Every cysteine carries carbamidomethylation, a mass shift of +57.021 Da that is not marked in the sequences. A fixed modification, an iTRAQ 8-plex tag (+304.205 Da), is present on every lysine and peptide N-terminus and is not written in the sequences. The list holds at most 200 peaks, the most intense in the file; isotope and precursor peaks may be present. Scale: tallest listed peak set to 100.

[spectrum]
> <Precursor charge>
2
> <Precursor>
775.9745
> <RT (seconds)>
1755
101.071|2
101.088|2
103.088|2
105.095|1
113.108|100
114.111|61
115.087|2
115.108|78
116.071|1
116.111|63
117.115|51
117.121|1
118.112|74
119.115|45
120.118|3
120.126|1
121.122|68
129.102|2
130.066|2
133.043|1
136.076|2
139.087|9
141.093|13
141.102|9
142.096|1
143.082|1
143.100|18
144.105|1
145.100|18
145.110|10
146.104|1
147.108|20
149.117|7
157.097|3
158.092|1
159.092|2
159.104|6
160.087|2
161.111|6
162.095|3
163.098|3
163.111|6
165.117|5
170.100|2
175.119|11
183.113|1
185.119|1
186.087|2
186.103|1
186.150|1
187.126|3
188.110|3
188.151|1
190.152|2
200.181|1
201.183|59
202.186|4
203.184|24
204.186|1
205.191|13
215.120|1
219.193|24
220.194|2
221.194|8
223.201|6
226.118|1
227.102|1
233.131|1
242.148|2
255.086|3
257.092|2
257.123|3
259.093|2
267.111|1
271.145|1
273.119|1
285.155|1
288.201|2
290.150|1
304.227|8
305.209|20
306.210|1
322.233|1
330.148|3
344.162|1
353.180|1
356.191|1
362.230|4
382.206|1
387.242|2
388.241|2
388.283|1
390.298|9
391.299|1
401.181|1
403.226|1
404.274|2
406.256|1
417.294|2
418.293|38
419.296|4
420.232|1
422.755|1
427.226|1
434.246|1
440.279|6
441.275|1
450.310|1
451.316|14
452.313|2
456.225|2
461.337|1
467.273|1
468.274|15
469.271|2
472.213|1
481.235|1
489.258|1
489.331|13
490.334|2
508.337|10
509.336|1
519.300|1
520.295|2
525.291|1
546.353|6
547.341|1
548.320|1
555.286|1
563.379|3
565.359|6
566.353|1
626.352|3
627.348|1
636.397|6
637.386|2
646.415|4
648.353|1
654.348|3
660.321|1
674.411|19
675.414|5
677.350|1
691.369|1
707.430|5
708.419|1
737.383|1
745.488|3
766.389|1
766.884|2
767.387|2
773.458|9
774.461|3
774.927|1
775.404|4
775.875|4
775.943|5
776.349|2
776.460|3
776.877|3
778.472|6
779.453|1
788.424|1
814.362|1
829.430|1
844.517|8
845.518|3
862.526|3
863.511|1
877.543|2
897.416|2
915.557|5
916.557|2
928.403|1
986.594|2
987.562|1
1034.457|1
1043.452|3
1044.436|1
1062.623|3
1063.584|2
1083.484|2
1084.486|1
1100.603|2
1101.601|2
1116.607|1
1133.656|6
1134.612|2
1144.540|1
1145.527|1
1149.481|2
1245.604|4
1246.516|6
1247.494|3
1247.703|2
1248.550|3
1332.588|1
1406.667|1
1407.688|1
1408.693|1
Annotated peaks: reporter = 113.108, reporter = 115.108, reporter = 118.112, reporter = 121.122, reporter = 116.111, reporter = 114.111, reporter = 117.115, reporter = 119.115, b1 = 418.293, tag ion = 305.209, b4 = 674.411, y1 = 451.316, b2 = 489.331, a1 = 390.298, b6 = 844.517, y2 = 565.359, y3 = 636.397, y5 = 778.472, y9 = 1133.656, b3 = 546.353, y4 = 707.430, b4 13C = 675.414, b7 = 915.557, b1 13C = 419.296, a4 = 646.415, b6 13C = 845.518, int. AGQ = 257.123, reporter = 120.118, y8 = 1062.623, y6 = 877.543, b8 = 986.594, b7 13C = 916.557, b2 13C = 490.334, imm. Q = 101.071, int. VAA = 242.148, a1 13C = 391.299, a2 = 461.337, reporter = 117.121, tag ion 13C = 306.210, int. GQV = 285.155, int. AGQV = 356.191
Best candidate: IAGQVAAANK, almost certain
Modified residues: only the fixed ones; Calculated monoisotopic mass: 1549.9401 Da; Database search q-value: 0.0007; From protein: Small ribosomal subunit protein eS19 (RPS19, P39019); Protein's organism: Homo sapiens; Neutral mass: 1549.934 Da; Order taken from the database: none

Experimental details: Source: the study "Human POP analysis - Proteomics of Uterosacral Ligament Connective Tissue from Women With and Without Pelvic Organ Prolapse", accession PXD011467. The sample is from Homo sapiens. The sample: material: uterosacral ligament connective tissue. The proteins underwent trypsin digestion. The instrument in this experiment was Q Exactive.